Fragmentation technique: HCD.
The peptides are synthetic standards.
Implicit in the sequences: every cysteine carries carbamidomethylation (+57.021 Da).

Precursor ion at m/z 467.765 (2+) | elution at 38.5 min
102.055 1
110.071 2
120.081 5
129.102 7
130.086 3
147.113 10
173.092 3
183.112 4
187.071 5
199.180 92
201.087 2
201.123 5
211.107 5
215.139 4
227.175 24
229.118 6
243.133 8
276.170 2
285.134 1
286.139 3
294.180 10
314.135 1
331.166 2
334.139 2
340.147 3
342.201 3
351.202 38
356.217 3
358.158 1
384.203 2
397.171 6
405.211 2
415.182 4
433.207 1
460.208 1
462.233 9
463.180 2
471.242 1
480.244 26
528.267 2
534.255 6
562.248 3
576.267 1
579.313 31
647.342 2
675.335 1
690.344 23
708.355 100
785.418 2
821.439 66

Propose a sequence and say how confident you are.
  ILEVEGFK (confidence 99%)

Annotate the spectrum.
102.055 imm E, 120.081 imm F, 129.102 y1-H2O+, 130.086 y1-NH3+, 147.113 y1+, 187.071 int EG, 199.180 a2+, 201.123 int EV-CO, 211.107 int EV-H2O, 215.139 int LE-CO, 227.175 b2+, 229.118 int EV, 243.133 int LE, 276.170 y2-H2O+, 286.139 int VEG, 294.180 y2+, 334.139 int EGF, 340.147 int EVE-H2O, 342.201 int LEV, 351.202 y3+, 356.217 b3+, 358.158 int EVE, 415.182 int EVEG, 433.207 int VEGF, 462.233 y4-H2O+, 471.242 int LEVE, 480.244 y4+, 579.313 y5+, 690.344 y6-H2O+, 708.355 y6+, 821.439 y7+

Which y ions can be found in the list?
y1, y2, y3, y4, y5, y6 and y7.

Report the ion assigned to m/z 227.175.
At m/z 227.175: b2+, corresponding to the first 2 residues (IL), charge 1+.